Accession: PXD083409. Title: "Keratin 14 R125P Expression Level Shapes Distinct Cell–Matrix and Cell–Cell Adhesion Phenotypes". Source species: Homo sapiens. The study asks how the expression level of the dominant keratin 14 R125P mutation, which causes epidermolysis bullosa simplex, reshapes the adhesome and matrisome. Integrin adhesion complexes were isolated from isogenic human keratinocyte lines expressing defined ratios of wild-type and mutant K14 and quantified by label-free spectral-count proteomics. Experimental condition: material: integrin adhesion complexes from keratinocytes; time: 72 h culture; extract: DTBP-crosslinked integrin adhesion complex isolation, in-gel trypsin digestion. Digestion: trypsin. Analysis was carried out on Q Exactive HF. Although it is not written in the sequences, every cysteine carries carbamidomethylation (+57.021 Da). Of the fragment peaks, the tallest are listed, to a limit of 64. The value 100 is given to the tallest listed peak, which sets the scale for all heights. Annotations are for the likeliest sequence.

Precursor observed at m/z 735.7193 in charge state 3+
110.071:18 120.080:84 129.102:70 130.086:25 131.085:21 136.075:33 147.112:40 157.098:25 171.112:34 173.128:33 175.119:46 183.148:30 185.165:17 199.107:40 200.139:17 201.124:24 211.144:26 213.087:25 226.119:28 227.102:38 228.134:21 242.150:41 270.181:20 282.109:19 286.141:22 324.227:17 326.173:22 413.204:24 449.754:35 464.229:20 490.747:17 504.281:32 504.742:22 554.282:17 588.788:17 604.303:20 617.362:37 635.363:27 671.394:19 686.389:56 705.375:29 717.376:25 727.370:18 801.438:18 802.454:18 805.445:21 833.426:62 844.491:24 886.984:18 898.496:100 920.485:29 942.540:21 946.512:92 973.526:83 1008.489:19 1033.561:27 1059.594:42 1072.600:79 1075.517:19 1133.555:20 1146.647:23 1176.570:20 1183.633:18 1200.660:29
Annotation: no ion series assigned
Candidate: unidentified
Precursor neutral mass: 2204.136 Da